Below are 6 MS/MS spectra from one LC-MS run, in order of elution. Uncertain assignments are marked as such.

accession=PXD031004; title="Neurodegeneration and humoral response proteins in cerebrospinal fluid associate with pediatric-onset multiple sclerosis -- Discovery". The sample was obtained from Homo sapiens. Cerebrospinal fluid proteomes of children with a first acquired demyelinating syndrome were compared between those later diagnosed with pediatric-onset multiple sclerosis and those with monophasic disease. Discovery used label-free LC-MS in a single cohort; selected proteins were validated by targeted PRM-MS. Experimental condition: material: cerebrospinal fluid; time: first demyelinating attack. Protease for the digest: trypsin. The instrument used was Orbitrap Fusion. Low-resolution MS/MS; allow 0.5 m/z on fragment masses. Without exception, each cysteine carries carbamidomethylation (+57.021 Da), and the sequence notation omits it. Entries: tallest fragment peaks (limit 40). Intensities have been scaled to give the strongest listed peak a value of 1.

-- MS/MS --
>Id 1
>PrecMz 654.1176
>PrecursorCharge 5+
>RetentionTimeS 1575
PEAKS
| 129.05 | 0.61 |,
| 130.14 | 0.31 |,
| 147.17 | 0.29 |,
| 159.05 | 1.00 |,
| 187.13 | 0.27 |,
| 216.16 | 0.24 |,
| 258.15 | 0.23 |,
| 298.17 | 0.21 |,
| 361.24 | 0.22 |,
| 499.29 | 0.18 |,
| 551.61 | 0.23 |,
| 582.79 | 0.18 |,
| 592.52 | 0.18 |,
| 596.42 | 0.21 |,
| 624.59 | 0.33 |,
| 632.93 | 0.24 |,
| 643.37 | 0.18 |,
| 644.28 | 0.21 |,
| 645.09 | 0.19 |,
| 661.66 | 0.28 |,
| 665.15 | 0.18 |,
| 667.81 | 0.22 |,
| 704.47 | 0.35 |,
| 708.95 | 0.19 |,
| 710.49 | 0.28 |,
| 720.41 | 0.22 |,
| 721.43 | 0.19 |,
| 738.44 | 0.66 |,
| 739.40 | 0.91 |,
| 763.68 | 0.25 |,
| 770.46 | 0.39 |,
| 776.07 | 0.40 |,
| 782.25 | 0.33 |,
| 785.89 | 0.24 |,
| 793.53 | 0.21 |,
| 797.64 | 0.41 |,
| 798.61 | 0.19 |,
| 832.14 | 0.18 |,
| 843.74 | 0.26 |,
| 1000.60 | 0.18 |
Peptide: HIQETEWQSQEGKTGLEAISNHKETEEK
Est. probability: 0.90
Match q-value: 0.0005; Protein: SPARC-like protein 1 (SPARCL1, Q14515); Taxon: Homo sapiens
Annotation:
129.05 y1-H2O
147.17 y1
159.05 Imm-W
258.15 y2-H2O
361.24 b3-H2O
551.61 y9++
624.59 y17+++
643.37 y11++
661.66 b17+++ or y18-H2O+++
710.49 y19+++ or a6
720.41 b6-H2O
738.44 b6
739.40 y20+++
763.68 y6
843.74 y15++
1000.60 y18++

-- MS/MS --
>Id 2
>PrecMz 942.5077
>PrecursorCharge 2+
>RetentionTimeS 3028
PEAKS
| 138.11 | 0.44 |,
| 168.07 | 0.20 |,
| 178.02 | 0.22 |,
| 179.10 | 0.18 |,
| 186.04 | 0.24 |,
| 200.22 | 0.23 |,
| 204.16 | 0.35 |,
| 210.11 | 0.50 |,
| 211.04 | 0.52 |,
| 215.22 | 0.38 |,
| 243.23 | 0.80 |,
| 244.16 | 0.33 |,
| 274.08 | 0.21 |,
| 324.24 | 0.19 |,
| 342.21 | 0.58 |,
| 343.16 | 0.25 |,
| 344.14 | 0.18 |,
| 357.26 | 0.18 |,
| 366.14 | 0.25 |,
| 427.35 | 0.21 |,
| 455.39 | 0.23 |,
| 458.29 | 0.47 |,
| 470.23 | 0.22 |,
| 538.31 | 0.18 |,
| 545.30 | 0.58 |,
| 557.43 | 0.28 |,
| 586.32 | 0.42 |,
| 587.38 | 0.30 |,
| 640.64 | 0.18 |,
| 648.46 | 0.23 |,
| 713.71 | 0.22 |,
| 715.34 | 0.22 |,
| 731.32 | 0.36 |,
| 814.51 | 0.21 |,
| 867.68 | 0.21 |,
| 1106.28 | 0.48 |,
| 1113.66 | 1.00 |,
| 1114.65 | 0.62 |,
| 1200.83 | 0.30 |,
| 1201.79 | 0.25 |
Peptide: no reliable match

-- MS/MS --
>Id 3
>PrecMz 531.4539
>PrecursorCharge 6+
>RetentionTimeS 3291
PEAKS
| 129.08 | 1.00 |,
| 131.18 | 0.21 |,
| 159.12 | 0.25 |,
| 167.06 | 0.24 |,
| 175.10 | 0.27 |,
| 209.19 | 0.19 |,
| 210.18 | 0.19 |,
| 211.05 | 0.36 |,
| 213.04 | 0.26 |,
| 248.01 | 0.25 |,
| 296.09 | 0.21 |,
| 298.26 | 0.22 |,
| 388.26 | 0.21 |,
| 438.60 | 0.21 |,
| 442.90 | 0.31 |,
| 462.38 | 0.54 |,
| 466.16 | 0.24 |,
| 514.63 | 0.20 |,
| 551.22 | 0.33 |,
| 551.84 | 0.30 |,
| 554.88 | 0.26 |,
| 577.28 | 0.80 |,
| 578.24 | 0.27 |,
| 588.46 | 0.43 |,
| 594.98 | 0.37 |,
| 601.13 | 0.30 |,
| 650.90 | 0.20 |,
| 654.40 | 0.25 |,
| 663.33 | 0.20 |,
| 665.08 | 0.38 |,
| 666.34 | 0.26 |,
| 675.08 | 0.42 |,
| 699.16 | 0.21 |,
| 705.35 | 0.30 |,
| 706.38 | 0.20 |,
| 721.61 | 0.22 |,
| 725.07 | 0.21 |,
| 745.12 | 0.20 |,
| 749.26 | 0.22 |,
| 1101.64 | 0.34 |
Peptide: SCGLHQLLRGPEVQLVAHSPWLKDSLSR
Est. probability: 0.90
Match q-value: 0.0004
Annotation:
159.12 Imm-W
175.10 y1
248.01 b2
462.38 y4
551.22 y9++
577.28 y5
578.24 y5 13C
594.98 y10++
663.33 y11++
675.08 b12++
705.35 y6
1101.64 y9

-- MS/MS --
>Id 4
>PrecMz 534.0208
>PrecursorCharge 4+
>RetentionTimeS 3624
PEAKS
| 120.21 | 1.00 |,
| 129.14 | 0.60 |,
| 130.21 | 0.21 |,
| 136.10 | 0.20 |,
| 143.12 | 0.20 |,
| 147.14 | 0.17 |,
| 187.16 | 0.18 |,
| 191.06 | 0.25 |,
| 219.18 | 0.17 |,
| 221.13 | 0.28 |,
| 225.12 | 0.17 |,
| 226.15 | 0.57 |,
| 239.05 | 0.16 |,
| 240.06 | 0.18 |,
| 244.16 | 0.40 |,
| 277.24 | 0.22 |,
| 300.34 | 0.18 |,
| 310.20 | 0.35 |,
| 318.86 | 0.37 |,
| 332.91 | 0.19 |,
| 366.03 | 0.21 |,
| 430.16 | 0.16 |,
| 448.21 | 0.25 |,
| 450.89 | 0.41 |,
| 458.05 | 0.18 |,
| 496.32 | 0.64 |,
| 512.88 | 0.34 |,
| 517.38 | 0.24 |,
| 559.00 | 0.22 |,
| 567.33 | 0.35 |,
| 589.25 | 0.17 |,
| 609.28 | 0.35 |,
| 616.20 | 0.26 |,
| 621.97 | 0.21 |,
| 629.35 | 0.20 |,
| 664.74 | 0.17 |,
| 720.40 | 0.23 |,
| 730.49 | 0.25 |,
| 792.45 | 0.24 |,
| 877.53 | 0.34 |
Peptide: FKSGFPQVSMFFTHTFPK
Est. probability: 0.99
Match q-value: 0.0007; Protein: Histidine-rich glycoprotein (HRG, P04196); Taxon: Homo sapiens
Annotation:
120.21 Imm-F
129.14 y1-H2O
147.14 y1
226.15 y2-H2O
244.16 y2
332.91 b6++
366.03 y6++
448.21 y11+++
512.88 y8++
567.33 b5
621.97 y10++
629.35 y5
730.49 y6
792.45 b7
877.53 y7

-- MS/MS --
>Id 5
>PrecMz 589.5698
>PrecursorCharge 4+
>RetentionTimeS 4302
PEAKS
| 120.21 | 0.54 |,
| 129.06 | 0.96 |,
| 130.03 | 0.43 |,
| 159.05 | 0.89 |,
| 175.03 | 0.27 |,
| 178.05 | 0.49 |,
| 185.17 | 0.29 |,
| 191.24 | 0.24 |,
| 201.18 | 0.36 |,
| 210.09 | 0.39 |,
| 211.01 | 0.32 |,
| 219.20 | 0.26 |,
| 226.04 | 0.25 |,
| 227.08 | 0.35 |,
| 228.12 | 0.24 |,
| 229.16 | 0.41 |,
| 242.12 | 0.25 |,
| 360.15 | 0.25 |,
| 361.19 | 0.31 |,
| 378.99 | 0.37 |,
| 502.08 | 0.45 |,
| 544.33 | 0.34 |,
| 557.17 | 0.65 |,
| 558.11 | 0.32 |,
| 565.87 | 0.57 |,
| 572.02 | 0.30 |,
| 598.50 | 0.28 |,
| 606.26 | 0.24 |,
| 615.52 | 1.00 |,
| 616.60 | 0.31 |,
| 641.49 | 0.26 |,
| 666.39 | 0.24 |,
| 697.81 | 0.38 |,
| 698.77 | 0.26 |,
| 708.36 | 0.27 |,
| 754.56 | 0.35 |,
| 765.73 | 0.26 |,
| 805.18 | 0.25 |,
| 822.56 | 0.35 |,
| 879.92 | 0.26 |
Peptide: LDLQEINNWVQAQMKGKLAR
Est. probability: 0.99
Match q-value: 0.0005; Protein: Pigment epithelium-derived factor (SERPINF1, P36955); Taxon: Homo sapiens
Annotation:
159.05 Imm-W
175.03 y1
201.18 a2
229.16 b2
502.08 y9++
544.33 y5
565.87 y10++
615.52 y11++
708.36 y12++
765.73 y13++
822.56 y14++

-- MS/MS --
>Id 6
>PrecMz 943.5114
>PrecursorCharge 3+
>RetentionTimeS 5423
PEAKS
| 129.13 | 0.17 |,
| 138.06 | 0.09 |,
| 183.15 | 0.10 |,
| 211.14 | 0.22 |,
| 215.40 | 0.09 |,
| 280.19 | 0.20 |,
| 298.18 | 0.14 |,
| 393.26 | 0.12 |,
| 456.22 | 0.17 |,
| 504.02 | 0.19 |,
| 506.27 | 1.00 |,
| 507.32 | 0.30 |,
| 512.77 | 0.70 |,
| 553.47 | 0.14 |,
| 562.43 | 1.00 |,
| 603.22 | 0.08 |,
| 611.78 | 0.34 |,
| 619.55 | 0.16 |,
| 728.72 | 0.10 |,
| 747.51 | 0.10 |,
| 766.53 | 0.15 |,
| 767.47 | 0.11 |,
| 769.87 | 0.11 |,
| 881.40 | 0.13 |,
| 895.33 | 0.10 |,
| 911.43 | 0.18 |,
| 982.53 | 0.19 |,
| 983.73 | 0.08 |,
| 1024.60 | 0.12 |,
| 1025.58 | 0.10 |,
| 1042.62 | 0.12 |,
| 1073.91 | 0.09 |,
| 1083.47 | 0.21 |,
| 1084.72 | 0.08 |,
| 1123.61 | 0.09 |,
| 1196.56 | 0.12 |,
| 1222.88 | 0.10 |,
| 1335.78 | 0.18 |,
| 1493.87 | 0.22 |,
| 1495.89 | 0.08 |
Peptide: LIDPQVDESRVLGALLPFLDAQYQK
Est. probability: 0.85
Not ruled out: none of these - 0.15
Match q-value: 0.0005; Protein: E3 ubiquitin-protein ligase RNF213 (RNF213, Q63HN8); Taxon: Homo sapiens
Annotation:
129.13 y1-H2O
138.06 y2++
611.78 y16+++ or y10++
747.51 b14++
982.53 b18++
1024.60 y18++
1196.56 b22++
1222.88 y10
1335.78 y11
1493.87 b14